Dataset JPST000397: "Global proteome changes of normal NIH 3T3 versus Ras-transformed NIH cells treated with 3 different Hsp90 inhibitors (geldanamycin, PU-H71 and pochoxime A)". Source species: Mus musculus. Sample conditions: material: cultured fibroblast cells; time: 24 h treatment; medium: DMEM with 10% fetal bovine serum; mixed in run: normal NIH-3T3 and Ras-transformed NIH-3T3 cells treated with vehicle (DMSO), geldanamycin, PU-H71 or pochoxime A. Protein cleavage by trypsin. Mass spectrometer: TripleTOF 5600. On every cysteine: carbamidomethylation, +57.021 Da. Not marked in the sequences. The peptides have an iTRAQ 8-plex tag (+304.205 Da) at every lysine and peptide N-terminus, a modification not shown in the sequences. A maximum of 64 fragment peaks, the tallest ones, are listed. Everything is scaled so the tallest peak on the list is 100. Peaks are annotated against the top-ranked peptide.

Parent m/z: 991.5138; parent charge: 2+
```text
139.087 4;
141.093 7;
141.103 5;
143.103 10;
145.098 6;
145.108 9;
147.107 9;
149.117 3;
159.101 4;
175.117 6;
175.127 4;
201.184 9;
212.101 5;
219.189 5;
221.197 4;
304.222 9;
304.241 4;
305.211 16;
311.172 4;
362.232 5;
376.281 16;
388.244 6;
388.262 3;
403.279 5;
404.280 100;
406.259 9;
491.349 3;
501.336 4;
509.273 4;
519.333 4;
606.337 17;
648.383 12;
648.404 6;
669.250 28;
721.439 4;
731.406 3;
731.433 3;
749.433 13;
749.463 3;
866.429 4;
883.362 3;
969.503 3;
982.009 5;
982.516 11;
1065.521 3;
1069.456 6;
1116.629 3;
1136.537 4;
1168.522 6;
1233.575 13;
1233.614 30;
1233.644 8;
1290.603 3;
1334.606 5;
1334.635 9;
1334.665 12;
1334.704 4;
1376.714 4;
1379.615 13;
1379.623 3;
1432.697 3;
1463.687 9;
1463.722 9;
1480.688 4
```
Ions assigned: y1 175.117; y5 606.337; y7 866.429; y9 1065.521; y10 1136.537; y11 1233.614; y12 1334.665; y13 1463.687; b1 406.259; b3 648.383; b4 749.433; b8 1116.629; b10 1376.714; b2-H2O 501.336; b4-H2O 731.433; a2 491.349; a4 721.439; p-H2O 2+ 982.516; intact tag 305.211
First choice: TLETPAAQMEGFLNR
Probability: 0.99
Chemical formula: C79[13C]7H140N23[15N]O27S; Calculated monoisotopic mass: 1981.0246 Da; Explained intensity: 31%; Backbone bonds with an ion: 9 of 14; Protein match: Spectrin beta chain, non-erythrocytic 1 (Sptbn1, Q62261); Organism: Mus musculus; Measured neutral mass: 1981.013 Da